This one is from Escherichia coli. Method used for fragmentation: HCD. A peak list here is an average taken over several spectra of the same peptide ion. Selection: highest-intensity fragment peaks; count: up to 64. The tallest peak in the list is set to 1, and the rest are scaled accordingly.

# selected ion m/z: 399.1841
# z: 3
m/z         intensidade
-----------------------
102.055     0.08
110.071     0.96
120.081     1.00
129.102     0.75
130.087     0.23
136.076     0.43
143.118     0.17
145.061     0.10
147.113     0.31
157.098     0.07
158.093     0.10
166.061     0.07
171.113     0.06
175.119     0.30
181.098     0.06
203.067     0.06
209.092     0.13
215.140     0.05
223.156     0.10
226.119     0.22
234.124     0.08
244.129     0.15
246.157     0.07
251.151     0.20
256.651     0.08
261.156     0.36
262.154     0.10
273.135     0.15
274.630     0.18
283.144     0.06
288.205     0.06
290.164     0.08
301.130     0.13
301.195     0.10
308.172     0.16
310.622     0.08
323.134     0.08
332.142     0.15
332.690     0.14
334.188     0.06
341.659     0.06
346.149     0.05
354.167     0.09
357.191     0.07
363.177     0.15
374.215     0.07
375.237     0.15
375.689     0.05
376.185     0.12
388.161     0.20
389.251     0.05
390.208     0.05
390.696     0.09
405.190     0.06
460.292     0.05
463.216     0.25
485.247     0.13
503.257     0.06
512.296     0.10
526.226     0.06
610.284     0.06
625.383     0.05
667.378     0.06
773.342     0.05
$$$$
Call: DGLHYFSDNK
Estimated probability: 99%
Runners-up: none in contention
Formula: C53H74N14O18
Calculated mass: 1194.5306 Da
Intensity explained: 59%
Source protein: Outer membrane porin C (ompC, P06996)
Residues whose order the peaks leave open: D1-H4
Identified fragments: {"immonium F": 120.081, "immonium H": 110.071, "y1-H2O": 129.102, "immonium Y": 136.076, "y2": 261.156, "y1": 147.113, "y4": 463.216, "y1-NH3": 130.087, "internal LH": 251.151, "internal GL-CO": 143.118, "internal GLH": 308.172, "y2-NH3": 244.129, "internal HY-CO": 273.135, "internal HY": 301.130, "y3": 376.185, "internal LH-CO": 223.156, "a2": 145.061, "b4-H2O": 405.190, "internal SD": 203.067, "y5": 610.284, "internal GL": 171.113, "y6": 773.342}